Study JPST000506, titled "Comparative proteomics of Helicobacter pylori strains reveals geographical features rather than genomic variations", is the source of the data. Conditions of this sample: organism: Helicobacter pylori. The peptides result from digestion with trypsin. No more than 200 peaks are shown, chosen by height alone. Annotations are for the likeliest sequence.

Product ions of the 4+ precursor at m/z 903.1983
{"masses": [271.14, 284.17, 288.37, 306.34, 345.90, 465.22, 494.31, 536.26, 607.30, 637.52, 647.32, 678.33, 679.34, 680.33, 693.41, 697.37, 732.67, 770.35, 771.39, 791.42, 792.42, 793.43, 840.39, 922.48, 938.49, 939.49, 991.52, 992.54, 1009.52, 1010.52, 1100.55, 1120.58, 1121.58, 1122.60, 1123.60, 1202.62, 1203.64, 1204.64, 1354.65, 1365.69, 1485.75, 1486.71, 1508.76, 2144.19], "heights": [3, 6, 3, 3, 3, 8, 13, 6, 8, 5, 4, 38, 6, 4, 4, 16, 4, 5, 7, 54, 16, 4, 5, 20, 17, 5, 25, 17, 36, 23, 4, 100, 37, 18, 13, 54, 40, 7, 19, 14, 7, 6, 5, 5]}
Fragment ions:
284.17	y2 +HK
494.31	y4 +PL
693.41	y6 +AQ
991.52	y9 +PSN
1202.62	y11 +PN
1365.69	y12 +Y
271.14	b3 +AAQ
465.22	b4 +H[+57.0215]
536.26	b5 +A
607.30	b6 +A
678.33	b7 +A
791.42	b8 +I
938.49	b9 +F
1009.52	b10 +A
1122.60	b11 +I
679.34	b7 isotope
680.33	b7 2nd isotope
792.42	b8 isotope
793.43	b8 2nd isotope
939.49	b9 isotope
1123.60	b11 isotope
Candidates: {"AAQH[+57.0215]AAAIFAIGTC[+57.0215]SSFGGVQAAYPNPSNAQPLHK": 0.30, "[+57.0215]-AAQHAAAIFAIGTC[+57.0215]SSFGGVQAAYPNPSNAQPLHK": 0.10, "anything else": 0.60}
Positional isomers that this scan does not fully resolve.
Neutral mass: 3608.764 Da